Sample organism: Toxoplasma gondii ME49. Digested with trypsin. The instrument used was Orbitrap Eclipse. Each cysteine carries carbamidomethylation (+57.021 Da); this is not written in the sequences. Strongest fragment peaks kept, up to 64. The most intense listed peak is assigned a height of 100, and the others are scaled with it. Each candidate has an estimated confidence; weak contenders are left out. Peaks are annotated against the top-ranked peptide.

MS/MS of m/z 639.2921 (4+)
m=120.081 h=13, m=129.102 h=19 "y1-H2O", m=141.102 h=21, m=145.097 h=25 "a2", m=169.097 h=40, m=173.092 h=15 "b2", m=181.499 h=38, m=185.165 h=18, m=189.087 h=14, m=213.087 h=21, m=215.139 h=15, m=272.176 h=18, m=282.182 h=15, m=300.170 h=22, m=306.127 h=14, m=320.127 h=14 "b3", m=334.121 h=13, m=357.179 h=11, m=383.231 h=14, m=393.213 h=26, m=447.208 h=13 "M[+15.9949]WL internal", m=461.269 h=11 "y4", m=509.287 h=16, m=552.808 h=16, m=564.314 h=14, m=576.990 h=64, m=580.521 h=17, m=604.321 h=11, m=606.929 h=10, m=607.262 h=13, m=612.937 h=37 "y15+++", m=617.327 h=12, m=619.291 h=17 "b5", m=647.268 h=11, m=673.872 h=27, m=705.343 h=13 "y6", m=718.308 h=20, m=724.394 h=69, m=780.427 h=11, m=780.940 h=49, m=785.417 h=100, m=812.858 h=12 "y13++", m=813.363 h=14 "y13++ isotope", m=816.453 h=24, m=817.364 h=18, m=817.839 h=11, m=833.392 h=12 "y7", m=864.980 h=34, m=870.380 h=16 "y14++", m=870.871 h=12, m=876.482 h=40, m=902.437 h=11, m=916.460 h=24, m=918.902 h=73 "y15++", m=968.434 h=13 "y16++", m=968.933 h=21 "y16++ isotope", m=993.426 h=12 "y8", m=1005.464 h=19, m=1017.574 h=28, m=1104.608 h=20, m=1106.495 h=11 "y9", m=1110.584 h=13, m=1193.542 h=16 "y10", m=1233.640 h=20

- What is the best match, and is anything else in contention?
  {"TAM[+15.9949]WLVPDMYHSLCQEDKEGK": 0.99}